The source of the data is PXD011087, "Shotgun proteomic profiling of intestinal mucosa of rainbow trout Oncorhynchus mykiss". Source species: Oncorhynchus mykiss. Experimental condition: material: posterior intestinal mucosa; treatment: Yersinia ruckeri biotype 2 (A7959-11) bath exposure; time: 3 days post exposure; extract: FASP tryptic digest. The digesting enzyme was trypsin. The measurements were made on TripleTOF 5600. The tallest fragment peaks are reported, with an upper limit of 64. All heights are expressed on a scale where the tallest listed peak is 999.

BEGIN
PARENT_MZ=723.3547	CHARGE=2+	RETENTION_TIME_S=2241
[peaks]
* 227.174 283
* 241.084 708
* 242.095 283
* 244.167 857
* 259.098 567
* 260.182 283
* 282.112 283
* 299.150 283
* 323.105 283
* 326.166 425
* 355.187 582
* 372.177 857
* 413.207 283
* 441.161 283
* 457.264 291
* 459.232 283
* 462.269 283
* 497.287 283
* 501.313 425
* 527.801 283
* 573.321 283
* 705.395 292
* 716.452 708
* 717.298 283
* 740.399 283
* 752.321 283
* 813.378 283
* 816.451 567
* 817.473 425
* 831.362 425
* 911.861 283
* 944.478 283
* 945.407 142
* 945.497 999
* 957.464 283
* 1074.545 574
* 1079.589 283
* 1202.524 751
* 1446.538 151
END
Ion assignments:
- 244.167: y2+
- 816.451: y7+
- 945.497: y8+
- 1074.545: y9+
- 372.177: b3+
- 717.298: b6+
- 945.407: b8+
- 241.084: b2-H2O+
ID: (+42.01)-SELEESEVKEPK, probability 99%
PTMs: acetylation on the N-terminus
Molecular formula: C61H100N14O26
Explained intensity: 32%
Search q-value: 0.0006
From protein: Osteoclast-stimulating factor 1 (GSONMT00065749001, A0A060VPR4)
Position in protein: 2-13
Taxon: Oncorhynchus mykiss
Neutral mass: 1444.695 Da
Order taken from the database: S1-L3, E7-V8, K9-E10, P11-K12